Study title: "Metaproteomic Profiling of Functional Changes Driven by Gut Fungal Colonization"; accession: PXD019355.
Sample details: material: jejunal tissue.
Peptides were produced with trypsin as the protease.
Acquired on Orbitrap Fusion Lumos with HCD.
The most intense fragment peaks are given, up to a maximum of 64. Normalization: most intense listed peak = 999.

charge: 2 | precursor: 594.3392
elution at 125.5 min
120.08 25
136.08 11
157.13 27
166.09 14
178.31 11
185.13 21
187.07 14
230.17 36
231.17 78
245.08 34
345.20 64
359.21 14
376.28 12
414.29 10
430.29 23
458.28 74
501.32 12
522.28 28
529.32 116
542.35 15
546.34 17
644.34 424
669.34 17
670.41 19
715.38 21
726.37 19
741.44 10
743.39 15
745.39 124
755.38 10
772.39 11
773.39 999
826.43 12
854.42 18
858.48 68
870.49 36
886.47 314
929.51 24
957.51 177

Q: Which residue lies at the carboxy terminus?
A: It is valine (V).

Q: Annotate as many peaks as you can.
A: y2 = 231.17; b1 = 345.20; b2 = 458.28; b3 = 529.32; b4 = 644.34; b5 = 773.39; b6 = 886.47; b7 = 957.51; b5-H2O = 755.38; a2 = 430.29; a3 = 501.32; a5 = 745.39; a6 = 858.48; a7 = 929.51; int(LA-CO) = 157.13; int(LA) = 185.13; int(AD) = 187.07; int(DE) = 245.08; cleaved tag = 230.17

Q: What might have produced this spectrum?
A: [+229.1629]-DLADELALV (0.99)

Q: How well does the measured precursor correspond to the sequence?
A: The error is -0.8 ppm, given a calculated m/z of 594.3397.

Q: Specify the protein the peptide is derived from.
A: L-lactate dehydrogenase A chain (Ldha, P06151), residues 43 to 51.

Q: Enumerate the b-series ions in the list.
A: b1, b2, b3, b4, b5, b6 and b7.